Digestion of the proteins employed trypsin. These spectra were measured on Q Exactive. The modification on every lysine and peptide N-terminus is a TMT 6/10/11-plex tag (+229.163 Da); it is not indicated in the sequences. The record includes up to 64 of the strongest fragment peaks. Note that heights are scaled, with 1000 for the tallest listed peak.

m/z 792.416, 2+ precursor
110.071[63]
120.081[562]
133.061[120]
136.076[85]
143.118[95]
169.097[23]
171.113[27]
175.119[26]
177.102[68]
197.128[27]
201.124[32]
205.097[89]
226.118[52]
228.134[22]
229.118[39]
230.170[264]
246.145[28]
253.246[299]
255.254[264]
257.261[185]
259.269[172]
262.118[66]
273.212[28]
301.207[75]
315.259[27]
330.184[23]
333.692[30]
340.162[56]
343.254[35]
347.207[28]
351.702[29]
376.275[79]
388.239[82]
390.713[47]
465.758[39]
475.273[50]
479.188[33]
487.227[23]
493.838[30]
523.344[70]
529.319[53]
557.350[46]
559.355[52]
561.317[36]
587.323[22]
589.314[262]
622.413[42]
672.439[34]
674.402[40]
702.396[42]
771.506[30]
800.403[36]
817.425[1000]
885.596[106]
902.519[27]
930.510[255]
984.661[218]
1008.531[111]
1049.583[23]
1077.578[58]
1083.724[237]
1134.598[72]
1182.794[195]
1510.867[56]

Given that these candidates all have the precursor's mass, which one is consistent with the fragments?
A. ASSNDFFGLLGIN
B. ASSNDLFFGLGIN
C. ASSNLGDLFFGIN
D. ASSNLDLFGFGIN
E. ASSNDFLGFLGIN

ASSNLDLFGFGIN, option D. The matched b and y ions number 6 for A, 7 for B, 8 for C, 11 for D and 6 for E.

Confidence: 99%
Interpreted peaks: {"b6": 817.425, "imm. F": 120.081, "whole tag": 230.170, "b4": 589.314, "b7": 930.510, "y1": 133.061, "internal GI-CO": 143.118, "internal FG": 205.097, "b2": 388.239, "b1": 301.207, "b9": 1134.598, "internal FG-CO": 177.102, "internal GFG": 262.118, "b8": 1077.578, "b3": 475.273, "b5": 702.396, "a5": 674.402, "y2-NH3": 229.118, "b6-NH3": 800.403, "a4": 561.317, "a1": 273.212, "y2": 246.145, "internal GI": 171.113, "a7": 902.519, "a8": 1049.583, "y2-H2O": 228.134}